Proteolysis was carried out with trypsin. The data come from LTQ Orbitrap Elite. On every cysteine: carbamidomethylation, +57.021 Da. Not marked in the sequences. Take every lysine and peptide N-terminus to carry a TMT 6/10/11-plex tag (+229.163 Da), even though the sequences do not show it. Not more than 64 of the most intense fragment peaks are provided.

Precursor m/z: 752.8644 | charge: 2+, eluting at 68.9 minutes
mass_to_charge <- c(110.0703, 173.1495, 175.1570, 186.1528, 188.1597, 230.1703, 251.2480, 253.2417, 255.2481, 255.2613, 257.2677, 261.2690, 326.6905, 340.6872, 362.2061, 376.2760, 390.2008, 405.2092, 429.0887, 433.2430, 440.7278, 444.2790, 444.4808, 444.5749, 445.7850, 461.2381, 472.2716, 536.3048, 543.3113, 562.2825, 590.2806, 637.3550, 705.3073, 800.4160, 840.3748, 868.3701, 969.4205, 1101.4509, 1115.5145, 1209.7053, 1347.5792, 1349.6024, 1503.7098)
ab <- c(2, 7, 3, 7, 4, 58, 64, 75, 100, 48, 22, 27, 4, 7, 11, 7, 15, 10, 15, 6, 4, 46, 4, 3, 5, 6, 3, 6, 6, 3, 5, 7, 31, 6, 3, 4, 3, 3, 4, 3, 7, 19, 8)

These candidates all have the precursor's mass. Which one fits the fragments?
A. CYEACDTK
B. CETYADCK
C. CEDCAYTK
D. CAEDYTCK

Answer: D
Compare the matched b and y ions: 3 for A, 5 for B, 3 for C and 11 for D.

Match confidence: secure, 99%
Peak annotations: whole tag at 230.17, a1+ at 362.21, y1+ at 376.28, b1+ at 390.20, a2+ at 433.24, b2+ at 461.24, y2+ at 536.30, a3+ at 562.28, b3+ at 590.28, y3+ at 637.36, b4+ at 705.31, y4+ at 800.42, a5+ at 840.37, b5+ at 868.37, b6+ at 969.42, y7+ at 1115.51